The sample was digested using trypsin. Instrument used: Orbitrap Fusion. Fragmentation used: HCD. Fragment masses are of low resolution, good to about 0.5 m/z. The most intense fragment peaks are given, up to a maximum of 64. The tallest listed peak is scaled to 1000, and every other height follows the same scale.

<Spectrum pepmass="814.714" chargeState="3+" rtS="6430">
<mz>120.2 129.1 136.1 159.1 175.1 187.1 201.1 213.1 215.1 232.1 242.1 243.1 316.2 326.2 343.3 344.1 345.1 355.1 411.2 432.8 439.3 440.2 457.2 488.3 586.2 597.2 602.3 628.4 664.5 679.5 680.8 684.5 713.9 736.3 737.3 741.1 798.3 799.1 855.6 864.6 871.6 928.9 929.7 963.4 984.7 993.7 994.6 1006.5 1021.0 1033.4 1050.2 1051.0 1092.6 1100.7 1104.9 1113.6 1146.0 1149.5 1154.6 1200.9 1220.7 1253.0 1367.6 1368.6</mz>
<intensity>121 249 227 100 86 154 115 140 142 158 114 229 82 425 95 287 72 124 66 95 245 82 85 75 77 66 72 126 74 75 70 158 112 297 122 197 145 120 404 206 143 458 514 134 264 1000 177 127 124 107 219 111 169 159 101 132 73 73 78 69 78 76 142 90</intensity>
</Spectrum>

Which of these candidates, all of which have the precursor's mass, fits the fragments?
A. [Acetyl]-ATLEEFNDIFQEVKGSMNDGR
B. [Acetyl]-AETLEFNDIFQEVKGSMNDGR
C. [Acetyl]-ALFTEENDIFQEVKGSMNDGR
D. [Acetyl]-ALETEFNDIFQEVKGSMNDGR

Best fit: B
Number of matched b and y ions: 19 for A, 22 for B, 15 for C and 18 for D.

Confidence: 0.99
Identified fragments:
993.7 y17++
928.9 y16++
326.2 b3-H2O
855.6 y15++
736.3 y7
344.1 b3
984.7 y17-H2O++
439.3 b4-H2O
243.1 b2
1050.2 y18++
741.1 y13++
1092.6 y10
1100.7 y19++
684.5 y12++
232.1 y2
798.3 y14++
1367.6 y12
215.1 a2 or y2-NH3
963.4 y9
737.3 y7 isotope
120.2 Imm-F
432.8 y8++
1368.6 y12 isotope
175.1 y1
457.2 b4
440.2 b4-H2O isotope
316.2 a3
1220.7 y11
586.2 b5